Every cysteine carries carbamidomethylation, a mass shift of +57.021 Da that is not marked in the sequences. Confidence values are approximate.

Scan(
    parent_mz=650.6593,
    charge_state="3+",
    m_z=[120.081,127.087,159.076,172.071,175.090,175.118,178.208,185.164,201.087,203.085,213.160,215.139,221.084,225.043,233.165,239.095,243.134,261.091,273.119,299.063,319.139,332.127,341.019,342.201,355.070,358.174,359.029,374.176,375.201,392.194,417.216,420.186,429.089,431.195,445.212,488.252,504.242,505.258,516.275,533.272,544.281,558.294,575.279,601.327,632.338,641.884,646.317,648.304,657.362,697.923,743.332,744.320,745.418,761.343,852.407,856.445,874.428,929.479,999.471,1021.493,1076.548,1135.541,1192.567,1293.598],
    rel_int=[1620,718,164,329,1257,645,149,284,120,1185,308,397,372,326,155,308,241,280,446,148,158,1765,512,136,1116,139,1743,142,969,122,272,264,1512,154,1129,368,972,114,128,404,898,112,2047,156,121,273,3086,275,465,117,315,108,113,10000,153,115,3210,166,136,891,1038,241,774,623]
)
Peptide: AMEIVLTGNFIDAAEAER
Certainty: 99%
Competing matches: n/a
Modifications: none | Elemental formula: C84H136N22O29S | Monoisotopic mass: 1948.9564 Da | Precursor error: -0.2 ppm | Share of listed intensity explained: 79% | Bond coverage: 15 of 17 | Protein: Probable enoyl-CoA hydratase, mitochondrial (LOC113492184, A0A7E5VAL7) | Location: 192-209 | Organism: Trichoplusia ni | Neutral mass: 1948.956 Da | Order not shown by the fragments: A1-M2, A16-E17
Peak assignments: 175.118: y1, 375.201: y3, 504.242: y4, 575.279: y5, 646.317: y6, 761.343: y7, 874.428: y8, 1021.493: y9, 1135.541: y10, 1192.567: y11, 1293.598: y12, 203.085: b2, 332.127: b3, 445.212: b4, 544.281: b5, 657.362: b6, 929.479: b9, 1076.548: b10, 358.174: y3-NH3, 743.332: y7-H2O, 744.320: y7-NH3, 175.090: a2, 417.216: a4, 159.076: internal TG, 172.071: internal GN, 185.164: internal IV-CO, 201.087: internal AE, 213.160: internal IV, 215.139: internal LT, 243.134: internal EI, 261.091: internal ME, 273.119: internal TGN, 319.139: internal GNF, 342.201: internal EIV, 374.176: internal MEI, 420.186: internal TGNF, 120.081: immonium F

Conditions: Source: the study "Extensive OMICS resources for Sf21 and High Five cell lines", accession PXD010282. Species listed for the study: Spodoptera frugiperda and Trichoplusia ni. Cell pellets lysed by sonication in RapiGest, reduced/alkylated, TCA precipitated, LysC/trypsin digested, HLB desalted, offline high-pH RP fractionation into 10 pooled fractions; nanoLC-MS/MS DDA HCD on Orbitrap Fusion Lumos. Experimental condition: strain: High Five; material: cells; extract: tryptic peptides, high pH reversed-phase prefractionated; method: MaxQuant Andromeda peak list, HCD FTMS. Proteolytic enzyme: trypsin. Fragments with a clear isotope pattern were recalculated as singly charged ions.